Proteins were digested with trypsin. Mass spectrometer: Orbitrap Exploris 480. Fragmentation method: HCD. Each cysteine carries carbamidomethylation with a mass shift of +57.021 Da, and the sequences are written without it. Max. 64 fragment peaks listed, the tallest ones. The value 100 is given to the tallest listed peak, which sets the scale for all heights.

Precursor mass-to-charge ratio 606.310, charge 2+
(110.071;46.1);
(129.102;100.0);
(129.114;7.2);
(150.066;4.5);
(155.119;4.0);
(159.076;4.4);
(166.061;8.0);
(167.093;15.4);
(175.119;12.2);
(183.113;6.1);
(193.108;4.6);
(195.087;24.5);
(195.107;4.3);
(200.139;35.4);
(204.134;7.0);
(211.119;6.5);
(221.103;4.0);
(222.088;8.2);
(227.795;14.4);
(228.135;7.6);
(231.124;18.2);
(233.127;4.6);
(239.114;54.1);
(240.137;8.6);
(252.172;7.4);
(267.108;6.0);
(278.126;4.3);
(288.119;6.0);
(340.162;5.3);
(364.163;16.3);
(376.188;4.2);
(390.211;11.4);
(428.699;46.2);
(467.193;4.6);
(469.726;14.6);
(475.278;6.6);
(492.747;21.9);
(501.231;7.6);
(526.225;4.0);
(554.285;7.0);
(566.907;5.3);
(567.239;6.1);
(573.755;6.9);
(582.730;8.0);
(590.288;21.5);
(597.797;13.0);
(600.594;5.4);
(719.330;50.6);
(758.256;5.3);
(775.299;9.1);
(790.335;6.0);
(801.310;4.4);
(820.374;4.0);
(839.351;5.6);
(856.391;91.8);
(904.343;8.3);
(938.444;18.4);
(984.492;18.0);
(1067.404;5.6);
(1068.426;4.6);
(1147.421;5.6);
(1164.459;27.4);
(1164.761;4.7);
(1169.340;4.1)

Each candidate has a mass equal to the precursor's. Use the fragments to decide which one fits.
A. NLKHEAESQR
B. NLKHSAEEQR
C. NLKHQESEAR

Best fit: A
Count the b and y ions that match: 9 for A, 7 for B and 7 for C.

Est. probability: 99%
Fragment ions:
mz,ion
110.071,imm H
129.114,imm R
175.119,y1
200.139,a2
228.135,b2
267.108,int. HE
288.119,int. AES
390.211,y3
428.699,y7^2
475.278,b4-H2O
492.747,y8^2
590.288,y5
597.797,precursor-NH3^2
719.330,y6
839.351,y7-NH3
856.391,y7
984.492,y8
Further peaks fit a co-eluting peptide: THTGEKPYECNHCGK/3 at m/z 606.59, with y2 204.134, b2 239.114, b3 340.162, y3 364.163, b5 526.225, y6 775.299, y7 904.343, y8 1067.404, y9 1164.459